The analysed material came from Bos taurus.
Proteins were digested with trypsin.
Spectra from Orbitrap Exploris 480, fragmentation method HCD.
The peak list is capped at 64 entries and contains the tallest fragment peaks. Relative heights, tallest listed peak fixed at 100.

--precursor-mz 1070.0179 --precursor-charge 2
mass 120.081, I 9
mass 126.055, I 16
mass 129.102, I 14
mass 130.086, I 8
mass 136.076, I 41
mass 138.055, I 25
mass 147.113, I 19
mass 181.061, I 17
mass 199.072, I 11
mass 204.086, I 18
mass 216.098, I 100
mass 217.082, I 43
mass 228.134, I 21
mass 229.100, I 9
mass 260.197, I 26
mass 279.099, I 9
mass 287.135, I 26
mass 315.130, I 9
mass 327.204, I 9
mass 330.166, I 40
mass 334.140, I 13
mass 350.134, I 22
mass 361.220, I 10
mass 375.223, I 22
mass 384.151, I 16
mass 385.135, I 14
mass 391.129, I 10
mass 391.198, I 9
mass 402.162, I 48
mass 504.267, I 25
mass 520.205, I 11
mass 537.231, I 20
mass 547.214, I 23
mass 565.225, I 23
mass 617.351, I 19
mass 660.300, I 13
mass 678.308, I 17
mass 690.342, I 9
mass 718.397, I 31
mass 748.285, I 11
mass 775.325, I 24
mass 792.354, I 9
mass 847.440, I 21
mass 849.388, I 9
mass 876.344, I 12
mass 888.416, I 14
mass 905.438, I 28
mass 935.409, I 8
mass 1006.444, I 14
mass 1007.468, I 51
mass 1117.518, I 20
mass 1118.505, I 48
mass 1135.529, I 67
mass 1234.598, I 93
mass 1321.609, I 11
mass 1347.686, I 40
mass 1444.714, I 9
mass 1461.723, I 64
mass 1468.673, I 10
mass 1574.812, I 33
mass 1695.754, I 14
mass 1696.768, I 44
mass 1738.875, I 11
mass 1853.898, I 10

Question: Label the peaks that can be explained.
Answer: b2 at 216.098, y10 at 1234.598, y9 at 1135.529, y12 at 1461.723, y8 at 1007.468, y9-NH3 at 1118.505, b4 at 402.162, imm. Y at 136.076, y11 at 1347.686, y13 at 1574.812, y6 at 718.397, b8 at 905.438, b3 at 287.135, y2 at 260.197, y4 at 504.267, b7-NH3 at 775.325, b5 at 565.225, b5-H2O at 547.214, int ADY at 350.134, y3 at 375.223, y7 at 847.440, int LN at 228.134, y9-H2O at 1117.518, a5 at 537.231, y5 at 617.351, y1 at 147.113, b6 at 678.308, b4-H2O at 384.151, b4-NH3 at 385.135, y1-H2O at 129.102, b8-NH3 at 888.416, b6-H2O at 660.300, b2-NH3 at 199.072, int C[+57.0215]ET at 391.129, int YLN at 391.198, int QAD at 315.130, b7 at 792.354, int NLV at 327.204, int DY at 279.099, y1-NH3 at 130.086

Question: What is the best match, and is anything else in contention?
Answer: SQADYLNLVQC[+57.0215]ETLEDLK
Match probability: 99%

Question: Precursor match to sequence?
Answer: The deviation from the calculated m/z of 1070.0174 is +0.5 ppm.